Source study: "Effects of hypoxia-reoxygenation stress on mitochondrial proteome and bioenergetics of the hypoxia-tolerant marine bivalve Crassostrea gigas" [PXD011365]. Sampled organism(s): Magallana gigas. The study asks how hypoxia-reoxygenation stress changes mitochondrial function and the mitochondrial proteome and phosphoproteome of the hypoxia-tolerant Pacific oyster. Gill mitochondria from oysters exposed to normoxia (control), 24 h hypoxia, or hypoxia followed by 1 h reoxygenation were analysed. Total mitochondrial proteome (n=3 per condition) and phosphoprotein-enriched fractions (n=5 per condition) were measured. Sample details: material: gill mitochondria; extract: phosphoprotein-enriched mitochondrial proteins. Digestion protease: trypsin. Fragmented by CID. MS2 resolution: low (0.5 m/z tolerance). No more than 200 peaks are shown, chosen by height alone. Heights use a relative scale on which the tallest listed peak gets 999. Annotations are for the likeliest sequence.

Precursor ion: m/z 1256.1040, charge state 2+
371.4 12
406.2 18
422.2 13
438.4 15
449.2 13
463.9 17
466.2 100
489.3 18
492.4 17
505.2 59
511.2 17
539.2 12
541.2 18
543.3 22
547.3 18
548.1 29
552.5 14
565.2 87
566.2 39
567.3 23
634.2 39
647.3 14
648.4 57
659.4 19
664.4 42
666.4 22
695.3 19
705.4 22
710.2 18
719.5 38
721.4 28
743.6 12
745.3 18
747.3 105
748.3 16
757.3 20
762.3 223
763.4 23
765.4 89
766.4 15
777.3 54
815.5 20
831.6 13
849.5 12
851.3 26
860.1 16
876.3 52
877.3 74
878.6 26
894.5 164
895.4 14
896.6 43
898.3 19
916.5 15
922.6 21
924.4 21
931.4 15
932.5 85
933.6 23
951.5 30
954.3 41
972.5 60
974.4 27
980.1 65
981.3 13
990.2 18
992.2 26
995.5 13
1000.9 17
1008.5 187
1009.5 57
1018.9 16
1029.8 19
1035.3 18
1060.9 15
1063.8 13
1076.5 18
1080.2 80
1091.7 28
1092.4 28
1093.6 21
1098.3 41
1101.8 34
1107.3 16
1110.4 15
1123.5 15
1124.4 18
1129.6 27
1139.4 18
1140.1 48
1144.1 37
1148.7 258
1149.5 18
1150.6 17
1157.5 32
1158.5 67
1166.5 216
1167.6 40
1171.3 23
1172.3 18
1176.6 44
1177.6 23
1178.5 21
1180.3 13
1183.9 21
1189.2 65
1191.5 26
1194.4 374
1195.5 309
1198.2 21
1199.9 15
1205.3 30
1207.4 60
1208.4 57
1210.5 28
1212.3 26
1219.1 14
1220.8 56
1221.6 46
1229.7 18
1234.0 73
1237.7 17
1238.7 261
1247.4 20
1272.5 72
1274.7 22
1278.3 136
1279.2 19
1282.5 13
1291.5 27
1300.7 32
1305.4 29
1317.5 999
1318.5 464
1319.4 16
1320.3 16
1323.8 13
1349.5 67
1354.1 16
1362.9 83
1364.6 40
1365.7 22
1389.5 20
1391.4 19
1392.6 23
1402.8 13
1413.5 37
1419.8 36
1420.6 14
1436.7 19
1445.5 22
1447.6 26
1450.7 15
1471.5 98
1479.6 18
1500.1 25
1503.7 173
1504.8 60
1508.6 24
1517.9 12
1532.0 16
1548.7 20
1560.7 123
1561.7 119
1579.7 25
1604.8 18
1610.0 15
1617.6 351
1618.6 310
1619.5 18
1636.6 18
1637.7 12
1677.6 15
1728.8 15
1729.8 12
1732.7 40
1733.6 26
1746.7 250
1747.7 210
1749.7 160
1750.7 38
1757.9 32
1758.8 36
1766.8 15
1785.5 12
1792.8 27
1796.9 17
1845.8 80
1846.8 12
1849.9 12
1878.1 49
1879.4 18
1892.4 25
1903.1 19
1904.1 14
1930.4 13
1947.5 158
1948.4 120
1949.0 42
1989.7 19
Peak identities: y4 (505.2), y5 +E (634.2), y6 +A (705.4), y7 +G (762.3), y9 +GI (932.5), y10 +C(cam) (1092.4), y12 +PQ (1317.5), y13 +W (1503.7), y14 +G (1560.7), y15 +G (1617.6), y16 +E (1746.7), y17 +V (1845.8), y20++ +LVT (1080.2), y21++ +H (1148.7), b4 (466.2), b5 +V (565.2), b6 +T (666.4), b7 +V (765.4), b8 +E (894.5), b9 +G (951.5), b10 +G (1008.5), b11 +W (1194.4), b12 +P (1291.5), b13 +Q (1419.8), b14 +C(cam) (1579.7), b16 +GI (1749.7), b5-NH3 (548.1), b6-H2O (648.4), b7-H2O (747.3), b8-H2O (876.3), b11-H2O (1176.6), b16-NH3 (1732.7), a11 (1166.5), b5 isotope (566.2), y7 isotope (763.4), b7 isotope (766.4), b8 isotope (895.4), y9 isotope (933.6), b10 isotope (1009.5), b11 isotope (1195.5), y12 isotope (1318.5), b13 isotope (1420.6), y13 isotope (1504.8), y15 isotope (1618.6), b16-NH3 isotope (1733.6), y16 isotope (1747.7), b16 isotope (1750.7), y17 isotope (1846.8)
Best hit: TNHLVTVEGGWPQC(cam)GIGAEVC(cam)AR [probable, 90%]
Calculated mass: 2510.1795 Da
Share of listed intensity explained: 58%
Bond coverage: 17 of 22
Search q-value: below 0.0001
Precursor neutral mass: 2510.193 Da